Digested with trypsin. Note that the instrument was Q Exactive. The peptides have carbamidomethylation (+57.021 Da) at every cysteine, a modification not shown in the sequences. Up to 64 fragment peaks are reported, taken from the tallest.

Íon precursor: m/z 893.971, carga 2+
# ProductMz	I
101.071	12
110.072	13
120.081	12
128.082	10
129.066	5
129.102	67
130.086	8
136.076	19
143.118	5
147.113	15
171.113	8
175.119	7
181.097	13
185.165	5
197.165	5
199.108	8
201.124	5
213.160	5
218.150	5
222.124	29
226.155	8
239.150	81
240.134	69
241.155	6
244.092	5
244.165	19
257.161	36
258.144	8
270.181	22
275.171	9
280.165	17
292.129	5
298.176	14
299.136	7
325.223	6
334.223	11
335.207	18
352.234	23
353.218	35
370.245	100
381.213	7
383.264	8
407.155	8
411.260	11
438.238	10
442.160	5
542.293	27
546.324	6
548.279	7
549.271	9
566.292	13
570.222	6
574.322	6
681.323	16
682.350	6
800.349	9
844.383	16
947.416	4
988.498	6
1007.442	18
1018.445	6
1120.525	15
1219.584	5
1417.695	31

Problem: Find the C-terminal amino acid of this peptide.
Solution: That is lysine (K).

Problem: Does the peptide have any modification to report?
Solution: No modification to report.

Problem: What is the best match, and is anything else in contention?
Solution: {"QKIPTVLYYDQYQK": "99%"}

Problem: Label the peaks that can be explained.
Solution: 101.071 (a1), 129.102 (y1-H2O), 130.086 (y1-NH3), 136.076 (Imm-Y), 147.113 (y1), 171.113 (internal PT-CO), 181.097 (internal PT-H2O), 185.165 (internal VL-CO), 199.108 (internal PT), 201.124 (internal TV), 213.160 (internal VL), 239.150 (b2-H2O), 240.134 (b2-NH3), 244.092 (internal DQ), 257.161 (b2), 258.144 (y2-NH3), 275.171 (y2), 280.165 (internal PTV-H2O), 292.129 (internal QY), 298.176 (internal PTV), 352.234 (b3-H2O), 353.218 (b3-NH3), 370.245 (b3), 407.155 (internal YDQ), 411.260 (internal IPTV), 438.238 (y3), 442.160 (internal YYD), 548.279 (y4-H2O), 549.271 (y4-NH3), 566.292 (y4), 570.222 (internal YYDQ), 574.322 (internal PTVLY), 681.323 (y5), 844.383 (y6), 1007.442 (y7), 1120.525 (y8), 1219.584 (y9), 1417.695 (y11)

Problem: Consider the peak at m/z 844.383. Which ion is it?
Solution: The m/z 844.383 peak is y6, meaning the last 6 residues (YDQYQK), charge 1+.

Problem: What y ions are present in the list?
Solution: y1, y2, y3, y4, y5, y6, y7, y8, y9 and y11.

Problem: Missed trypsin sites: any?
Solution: The missed-cleavage count is 1, with no cut after K2.